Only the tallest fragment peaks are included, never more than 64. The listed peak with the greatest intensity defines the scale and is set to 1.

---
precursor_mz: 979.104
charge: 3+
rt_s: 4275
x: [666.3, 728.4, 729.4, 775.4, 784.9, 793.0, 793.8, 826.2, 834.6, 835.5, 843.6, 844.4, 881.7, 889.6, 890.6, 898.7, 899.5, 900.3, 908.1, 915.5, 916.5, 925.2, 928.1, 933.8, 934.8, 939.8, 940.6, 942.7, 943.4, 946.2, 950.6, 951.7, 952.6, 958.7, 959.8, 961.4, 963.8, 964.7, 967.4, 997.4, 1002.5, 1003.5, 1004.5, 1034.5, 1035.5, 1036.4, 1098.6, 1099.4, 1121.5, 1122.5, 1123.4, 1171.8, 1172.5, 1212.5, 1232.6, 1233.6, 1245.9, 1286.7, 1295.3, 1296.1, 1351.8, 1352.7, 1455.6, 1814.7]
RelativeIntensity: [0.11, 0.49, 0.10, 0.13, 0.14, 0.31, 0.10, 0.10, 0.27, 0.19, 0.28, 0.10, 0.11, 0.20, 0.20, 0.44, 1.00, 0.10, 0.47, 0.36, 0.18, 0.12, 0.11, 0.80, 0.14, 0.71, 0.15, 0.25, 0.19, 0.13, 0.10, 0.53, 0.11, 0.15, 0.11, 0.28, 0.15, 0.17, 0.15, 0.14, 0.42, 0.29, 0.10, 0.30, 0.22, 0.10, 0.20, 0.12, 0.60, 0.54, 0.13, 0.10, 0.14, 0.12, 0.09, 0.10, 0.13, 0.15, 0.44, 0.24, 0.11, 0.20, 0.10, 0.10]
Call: [+304.2071]-DVM[+15.9949]SDETNNEETESPSQEFVNIT
Confidence: very likely
Alternatives: -
Modifications: a TMTpro tag on the N-terminus and oxidation on M3
Matched intensity: 37%
Bond coverage: 12 of 22
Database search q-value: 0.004
Source protein: Microtubule-associated protein 1B (MAP1B, P46821)
Protein positions: 1141-1163
Organism: Homo sapiens
Ion assignments: y9+ at 1034.5 | y10+ at 1121.5 | y12+ at 1351.8 | b3+ at 666.3 | b6+ at 997.4 | b7+ at 1098.6 | b8+ at 1212.5 | b10+ at 1455.6 | b10++ at 728.4 | b11++ at 793.0 | b12++ at 843.6 | b13+ at 1814.7 | b13++ at 908.1 | b14++ at 951.7 | b18++ at 1172.5 | b19++ at 1245.9 | b20++ at 1295.3 | y9+ isotope at 1035.5 | b7+ isotope at 1099.4 | y10+ isotope at 1122.5

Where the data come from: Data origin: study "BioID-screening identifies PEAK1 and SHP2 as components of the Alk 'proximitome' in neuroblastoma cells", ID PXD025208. This sample is of Homo sapiens origin. Recorded for this sample: strain: neuroblastoma cell line expressing inducible ALK-BirA*; material: cells; extract: streptavidin pull-down of biotinylated proteins. Peptides were generated by digestion with trypsin. Measured on Orbitrap Fusion Lumos (CID). Expect fragment mass errors of up to 0.5 m/z.